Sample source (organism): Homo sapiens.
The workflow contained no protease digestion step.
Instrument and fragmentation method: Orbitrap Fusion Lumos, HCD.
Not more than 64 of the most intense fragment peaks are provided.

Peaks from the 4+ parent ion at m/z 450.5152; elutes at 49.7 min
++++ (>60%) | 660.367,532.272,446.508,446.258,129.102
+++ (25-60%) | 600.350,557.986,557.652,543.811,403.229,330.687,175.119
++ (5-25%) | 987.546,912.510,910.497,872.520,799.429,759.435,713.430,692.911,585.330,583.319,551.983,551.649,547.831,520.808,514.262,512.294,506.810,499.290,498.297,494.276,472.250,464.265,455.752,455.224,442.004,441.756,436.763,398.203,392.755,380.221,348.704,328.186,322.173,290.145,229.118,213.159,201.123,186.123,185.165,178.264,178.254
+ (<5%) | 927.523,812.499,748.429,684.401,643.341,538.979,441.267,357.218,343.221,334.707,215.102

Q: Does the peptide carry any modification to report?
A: No, nothing to report.

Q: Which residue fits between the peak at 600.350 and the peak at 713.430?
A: The match is leucine or isoleucine (L/I): gap 113.080, residue mass 113.084.

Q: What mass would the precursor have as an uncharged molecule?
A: The neutral mass is 1798.032 Da, from (m/z − 1.00728) × 4.

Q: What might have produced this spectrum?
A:
1) KGTQGKIVDLVKELDR | almost certain

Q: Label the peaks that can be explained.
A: 175.119 -> y(1) | 185.165 -> internal IV-CO | 186.123 -> b(2) | 201.123 -> internal DL-CO | 213.159 -> internal IV | 215.102 -> internal VD | 229.118 -> internal DL | 290.145 -> y(2) | 322.173 -> y(5)-NH3++ | 328.186 -> internal IVD | 330.687 -> y(5)++ | 348.704 -> b(7)-NH3++ | 357.218 -> b(7)++ | 380.221 -> y(6)++ | 398.203 -> b(4)-NH3 | 403.229 -> y(3) | 436.763 -> y(7)++ | 441.267 -> internal IVDL | 446.258 -> precursor-NH3++++ | 446.508 -> precursor-NH3++++ iso1 | 455.224 -> b(5)-NH3 | 455.752 -> b(9)-NH3++ | 464.265 -> b(9)++ | 472.250 -> b(5) | 494.276 -> y(8)++ | 512.294 -> b(10)-NH3++ | 514.262 -> y(4)-H2O | 520.808 -> b(10)++ | 532.272 -> y(4) | 543.811 -> y(9)++ | 557.652 -> y(15)+++ | 557.986 -> y(15)+++ iso1 | 583.319 -> b(6)-NH3 | 600.350 -> b(6) | 643.341 -> y(5)-NH3 | 660.367 -> y(5) | 684.401 -> y(12)-NH3++ | 692.911 -> y(12)++ | 713.430 -> b(7) | 748.429 -> y(13)-NH3++ | 759.435 -> y(6) | 812.499 -> b(8) | 872.520 -> y(7) | 910.497 -> b(9)-NH3 | 927.523 -> b(9) | 987.546 -> y(8)

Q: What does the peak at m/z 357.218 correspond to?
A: The ion at m/z 357.218 is b(7)++, corresponding to the first 7 residues (KGTQGKI), charge 2+.

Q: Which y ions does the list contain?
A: y1, y2, y3, y4, y5, y6, y7, y8, y9, y12 and y15.

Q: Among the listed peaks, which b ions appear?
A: b2, b5, b6, b7, b8, b9 and b10.